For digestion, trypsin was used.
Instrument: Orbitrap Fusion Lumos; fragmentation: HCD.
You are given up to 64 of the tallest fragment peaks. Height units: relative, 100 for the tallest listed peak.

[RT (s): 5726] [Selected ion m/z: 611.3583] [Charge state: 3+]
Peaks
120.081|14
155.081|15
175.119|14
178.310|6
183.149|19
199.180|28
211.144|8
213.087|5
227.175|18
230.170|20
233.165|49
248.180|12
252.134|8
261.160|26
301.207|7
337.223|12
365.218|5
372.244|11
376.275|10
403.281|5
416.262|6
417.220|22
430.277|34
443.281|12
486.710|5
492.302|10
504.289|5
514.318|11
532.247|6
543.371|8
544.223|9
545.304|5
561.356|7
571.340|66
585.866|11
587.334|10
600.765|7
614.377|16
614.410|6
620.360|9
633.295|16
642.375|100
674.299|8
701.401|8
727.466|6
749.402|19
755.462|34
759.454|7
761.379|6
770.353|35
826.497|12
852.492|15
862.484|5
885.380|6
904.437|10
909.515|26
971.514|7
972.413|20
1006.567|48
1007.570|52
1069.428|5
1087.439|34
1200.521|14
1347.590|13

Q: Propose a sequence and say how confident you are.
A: (tmt)-AAAAGALAPGPLPDLAAR
ID confidence: secure
Close rivals: nothing close

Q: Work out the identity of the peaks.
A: {"y_1": 175.119, "y_4": 430.277, "y_5": 545.304, "y_8": 852.492, "y_9": 909.515, "y_10": 1006.567, "b_1": 301.207, "b_2": 372.244, "b_3": 443.281, "b_4": 514.318, "b_5": 571.340, "b_6": 642.375, "b_7": 755.462, "b_8": 826.497, "y_12-NH3++": 587.334, "a_6": 614.377, "a_7": 727.466, "internal-PGP": 252.134, "internal-PGPL": 365.218, "intact tag": 230.170, "y_10 iso1": 1007.570}

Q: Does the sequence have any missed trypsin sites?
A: Count: 0.